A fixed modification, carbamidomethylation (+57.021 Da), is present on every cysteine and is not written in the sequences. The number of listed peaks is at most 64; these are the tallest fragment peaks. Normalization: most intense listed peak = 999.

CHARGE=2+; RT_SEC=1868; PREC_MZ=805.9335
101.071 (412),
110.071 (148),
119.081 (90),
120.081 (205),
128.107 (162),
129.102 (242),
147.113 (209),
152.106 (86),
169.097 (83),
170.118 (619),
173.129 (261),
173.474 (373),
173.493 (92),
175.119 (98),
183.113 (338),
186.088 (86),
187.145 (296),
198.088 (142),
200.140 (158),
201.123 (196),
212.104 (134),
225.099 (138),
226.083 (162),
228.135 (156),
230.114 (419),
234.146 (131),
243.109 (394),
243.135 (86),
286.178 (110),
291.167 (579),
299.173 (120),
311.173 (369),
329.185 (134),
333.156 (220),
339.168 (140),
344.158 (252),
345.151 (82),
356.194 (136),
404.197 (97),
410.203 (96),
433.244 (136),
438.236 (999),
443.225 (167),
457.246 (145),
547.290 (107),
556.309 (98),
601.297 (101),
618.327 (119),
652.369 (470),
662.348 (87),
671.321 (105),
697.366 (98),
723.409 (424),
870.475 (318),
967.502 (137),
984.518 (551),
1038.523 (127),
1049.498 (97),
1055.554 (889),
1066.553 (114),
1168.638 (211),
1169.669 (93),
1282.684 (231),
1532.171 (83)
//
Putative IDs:
  VTQNLANFAK[hydroxyisobutyryl]FGSK | high
Modifications: hydroxyisobutyrylation on K10
Calculated monoisotopic mass: 1609.8464 Da
Share of listed intensity explained: 72%
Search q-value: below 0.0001
Protein: Disabled homolog 2-interacting protein (Dab2ip, Q3UHC7)
Organism: Mus musculus
Order taken from the database: V1-T2
Peak labels: y1+ (147.113) | y2+ (234.146) | y3+ (291.167) | y4+ (438.236) | y5+ (652.369) | y6+ (723.409) | y7+ (870.475) | y8+ (984.518) | y9+ (1055.554) | y10+ (1168.638) | y11+ (1282.684) | b2+ (201.123) | b3+ (329.185) | b4+ (443.225) | b5+ (556.309) | y1-H2O+ (129.102) | y9-NH3+ (1038.523) | y12-NH3++ (697.366) | b2-H2O+ (183.113) | b3-H2O+ (311.173) | a2+ (173.129) | int AN (186.088) | int NL-CO (200.140) | int TQ-H2O (212.104) | int NL (228.135) | int TQ (230.114) | int QN (243.109) | int AK[hydroxyisobutyryl] (286.178) | int NLA (299.173) | int ANF (333.156) | int TQN (344.158) | int QNL (356.194) | int ANFA (404.197) | int FAK[hydroxyisobutyryl] (433.244) | int NFAK[hydroxyisobutyryl] (547.290) | imm. Q (101.071) | imm. F (120.081)

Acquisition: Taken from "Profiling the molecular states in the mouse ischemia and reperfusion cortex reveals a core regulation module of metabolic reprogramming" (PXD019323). Sampled organism(s): Mus musculus. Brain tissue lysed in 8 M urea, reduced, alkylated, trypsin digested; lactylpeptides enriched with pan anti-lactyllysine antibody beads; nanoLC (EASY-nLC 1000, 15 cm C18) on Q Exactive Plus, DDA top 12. The protein sample was treated with trypsin for digestion. Spectra from Q Exactive Plus, fragmentation method HCD.